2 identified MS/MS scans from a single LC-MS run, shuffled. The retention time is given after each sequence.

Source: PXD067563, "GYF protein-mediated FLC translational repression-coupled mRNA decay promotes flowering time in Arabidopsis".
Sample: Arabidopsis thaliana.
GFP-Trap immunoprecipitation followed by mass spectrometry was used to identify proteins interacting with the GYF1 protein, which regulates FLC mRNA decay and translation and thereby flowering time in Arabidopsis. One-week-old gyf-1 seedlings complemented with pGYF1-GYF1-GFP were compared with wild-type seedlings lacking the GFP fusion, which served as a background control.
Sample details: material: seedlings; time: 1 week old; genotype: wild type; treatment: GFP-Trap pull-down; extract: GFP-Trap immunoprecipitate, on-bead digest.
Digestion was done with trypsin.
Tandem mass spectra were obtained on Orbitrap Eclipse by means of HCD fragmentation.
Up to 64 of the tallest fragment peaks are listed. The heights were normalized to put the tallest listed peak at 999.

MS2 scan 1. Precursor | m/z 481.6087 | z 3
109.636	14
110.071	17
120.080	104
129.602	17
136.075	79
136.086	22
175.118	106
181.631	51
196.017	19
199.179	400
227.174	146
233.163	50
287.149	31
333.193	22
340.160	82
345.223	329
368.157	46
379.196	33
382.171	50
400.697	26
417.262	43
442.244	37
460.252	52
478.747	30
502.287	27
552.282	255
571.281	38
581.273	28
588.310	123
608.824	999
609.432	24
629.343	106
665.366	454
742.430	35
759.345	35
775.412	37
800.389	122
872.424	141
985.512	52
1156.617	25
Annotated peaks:
175.118 y1 +R
345.223 y3 +GL
460.252 y4 +N(deam)
588.310 y5 +Q
800.389 y7 +PD
400.697 y7^2+
478.747 y8^2+ +R
552.282 y9^2+ +F
608.824 y10^2+ +L
665.366 y11^2+ +L
227.174 b2 +IL
571.281 y5-NH3
199.179 a2
417.262 internal LFR
120.080 immonium F
Call: ILLFRPDQN(deam)GLR (99%)
tR = 51.2 min

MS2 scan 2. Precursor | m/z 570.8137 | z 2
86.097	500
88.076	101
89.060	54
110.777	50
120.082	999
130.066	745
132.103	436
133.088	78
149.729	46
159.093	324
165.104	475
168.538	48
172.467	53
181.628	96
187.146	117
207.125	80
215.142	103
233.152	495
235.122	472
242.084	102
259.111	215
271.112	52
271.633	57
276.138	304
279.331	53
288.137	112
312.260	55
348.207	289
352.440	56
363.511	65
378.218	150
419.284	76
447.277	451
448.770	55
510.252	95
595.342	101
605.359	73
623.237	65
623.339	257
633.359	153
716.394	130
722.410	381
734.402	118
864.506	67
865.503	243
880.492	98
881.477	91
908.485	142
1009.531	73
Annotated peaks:
132.103 y1 +L
233.152 y2 +T
865.503 y7
276.138 b2 +FQ
510.252 b4 +PH
623.339 b5 +L
722.410 b6 +V
908.485 b7 +W
1009.531 b8 +T
215.142 y2-H2O
259.111 b2-NH3
595.342 a5
880.492 a7
207.125 internal PH-CO
235.122 internal PH
288.137 internal WT
348.207 internal PHL
447.277 internal PHLV
633.359 internal PHLVW
734.402 internal PHLVWT
86.097 immonium L/I
120.082 immonium F
159.093 immonium W
Call: FQPHLVWTL (99%)
tR = 69.7 min